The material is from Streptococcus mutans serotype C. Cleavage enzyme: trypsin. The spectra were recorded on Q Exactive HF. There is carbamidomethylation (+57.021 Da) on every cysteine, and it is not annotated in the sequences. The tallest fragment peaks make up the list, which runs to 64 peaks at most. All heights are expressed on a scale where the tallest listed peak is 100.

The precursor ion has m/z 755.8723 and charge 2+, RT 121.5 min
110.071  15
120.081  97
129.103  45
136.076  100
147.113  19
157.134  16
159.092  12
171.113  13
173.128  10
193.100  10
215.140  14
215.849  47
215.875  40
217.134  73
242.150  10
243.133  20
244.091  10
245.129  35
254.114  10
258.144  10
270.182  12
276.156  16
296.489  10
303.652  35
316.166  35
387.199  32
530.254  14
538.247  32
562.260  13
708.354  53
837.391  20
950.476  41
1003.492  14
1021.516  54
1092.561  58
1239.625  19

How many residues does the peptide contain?
Its length is 14 residues.

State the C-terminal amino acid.
K, that is, lysine.

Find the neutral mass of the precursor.
That works out to 1509.730 Da: (m/z − 1.00728) × 2.

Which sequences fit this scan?
SSPFAALEGLFDEK
Match probability: 99%
Also possible: -

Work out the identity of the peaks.
147.113 y1, 276.156 y2, 538.247 y4, 708.354 y6, 837.391 y7, 950.476 y8, 1021.516 y9, 1092.561 y10, 1239.625 y11, 129.103 y1-H2O, 258.144 y2-H2O, 1003.492 y9-H2O, 254.114 b3-H2O, 171.113 int. GL, 215.140 int. LE-CO, 217.134 int. PF-CO, 243.133 int. LE, 245.129 int. PF, 316.166 int. PFA, 387.199 int. PFAA, 120.081 Imm-F

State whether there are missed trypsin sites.
No, none.

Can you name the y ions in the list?
y1, y2, y4, y6, y7, y8, y9, y10 and y11.